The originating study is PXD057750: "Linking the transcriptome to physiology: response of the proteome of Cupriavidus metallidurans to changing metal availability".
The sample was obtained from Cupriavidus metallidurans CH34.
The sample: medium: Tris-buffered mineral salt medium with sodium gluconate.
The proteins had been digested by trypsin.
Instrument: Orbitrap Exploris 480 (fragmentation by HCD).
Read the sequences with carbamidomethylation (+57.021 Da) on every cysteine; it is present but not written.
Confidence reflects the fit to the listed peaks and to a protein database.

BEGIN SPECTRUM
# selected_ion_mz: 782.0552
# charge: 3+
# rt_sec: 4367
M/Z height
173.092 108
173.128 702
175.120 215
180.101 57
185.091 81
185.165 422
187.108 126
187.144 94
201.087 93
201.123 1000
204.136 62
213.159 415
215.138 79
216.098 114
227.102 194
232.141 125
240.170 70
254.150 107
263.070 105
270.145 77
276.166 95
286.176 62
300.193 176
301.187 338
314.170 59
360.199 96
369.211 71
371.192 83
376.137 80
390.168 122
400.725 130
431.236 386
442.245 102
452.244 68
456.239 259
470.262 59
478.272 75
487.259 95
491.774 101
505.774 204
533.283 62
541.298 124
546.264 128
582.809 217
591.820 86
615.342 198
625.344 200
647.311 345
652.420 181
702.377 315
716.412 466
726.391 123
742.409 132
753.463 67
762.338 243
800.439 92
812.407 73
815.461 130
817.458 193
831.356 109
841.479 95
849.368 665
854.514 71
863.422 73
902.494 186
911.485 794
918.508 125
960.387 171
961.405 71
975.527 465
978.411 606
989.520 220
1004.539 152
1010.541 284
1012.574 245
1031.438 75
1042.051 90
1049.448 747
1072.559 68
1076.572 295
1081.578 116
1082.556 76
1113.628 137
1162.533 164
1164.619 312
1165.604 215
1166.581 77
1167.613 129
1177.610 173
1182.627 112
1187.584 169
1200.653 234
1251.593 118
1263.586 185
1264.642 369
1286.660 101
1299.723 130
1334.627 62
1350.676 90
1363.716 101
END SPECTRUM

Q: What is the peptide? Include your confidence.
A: VLQHFTGQVATLAESDTDAQGR (firm, 99%)

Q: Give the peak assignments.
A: 173.092 = int. AT, 175.120 = y1, 185.165 = a2, 187.144 = int. TL-28, 201.087 = int. AE, 213.159 = b2, 215.138 = int. TL, 232.141 = y2, 286.176 = int. ATL, 314.170 = int. LAE, 360.199 = y3, 431.236 = y4, 456.239 = b8^2+, 478.272 = b4, 505.774 = b9^2+, 541.298 = b10^2+, 546.264 = y5, 582.809 = b11-18^2+, 591.820 = b11^2+, 625.344 = b5, 647.311 = y6, 726.391 = b6, 762.338 = y7, 831.356 = y8-18, 849.368 = y8, 978.411 = y9, 1010.541 = b9, 1031.438 = y10-18, 1049.448 = y10, 1081.578 = b10, 1162.533 = y11, 1164.619 = b11-18, 1165.604 = b11-17, 1182.627 = b11, 1263.586 = y12, 1334.627 = y13
Likely interfering peptide: TVVSTTGTTPLAM[Oxidation]IR, charge 2, m/z 782.42; its peaks: 201.123 = b2, 300.193 = b3, 716.412 = y6, 817.458 = y7, 918.508 = y8, 975.527 = y9, 1076.572 = y10, 1363.716 = y13